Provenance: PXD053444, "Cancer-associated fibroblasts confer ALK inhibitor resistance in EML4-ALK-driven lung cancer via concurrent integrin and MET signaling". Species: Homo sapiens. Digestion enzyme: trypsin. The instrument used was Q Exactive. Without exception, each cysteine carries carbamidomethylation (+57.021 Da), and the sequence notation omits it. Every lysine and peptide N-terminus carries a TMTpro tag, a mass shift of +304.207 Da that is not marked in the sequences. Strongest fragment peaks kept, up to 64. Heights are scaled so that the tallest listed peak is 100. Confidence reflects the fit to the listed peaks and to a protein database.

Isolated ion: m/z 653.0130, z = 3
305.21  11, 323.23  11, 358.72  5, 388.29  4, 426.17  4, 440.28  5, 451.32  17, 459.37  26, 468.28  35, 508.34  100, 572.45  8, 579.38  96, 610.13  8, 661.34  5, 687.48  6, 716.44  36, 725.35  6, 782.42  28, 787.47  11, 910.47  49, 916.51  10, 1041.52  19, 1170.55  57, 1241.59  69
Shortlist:
1. YWQQMEAHAGK (99%)
Formula: C76[13C]14H135N19[15N]4O23S
Intensity explained: 89%
Cleavages seen: 9 of 10
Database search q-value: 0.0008
Neutral mass: 1956.017 Da
Identified fragments: 451.32 y1; 508.34 y2; 579.38 y3; 716.44 y4; 358.72 y4 2+; 787.47 y5; 916.51 y6; 468.28 b1; 782.42 b3; 910.47 b4; 1041.52 b5; 1170.55 b6; 1241.59 b7; 725.35 b9 2+; 440.28 a1; 305.21 cleaved tag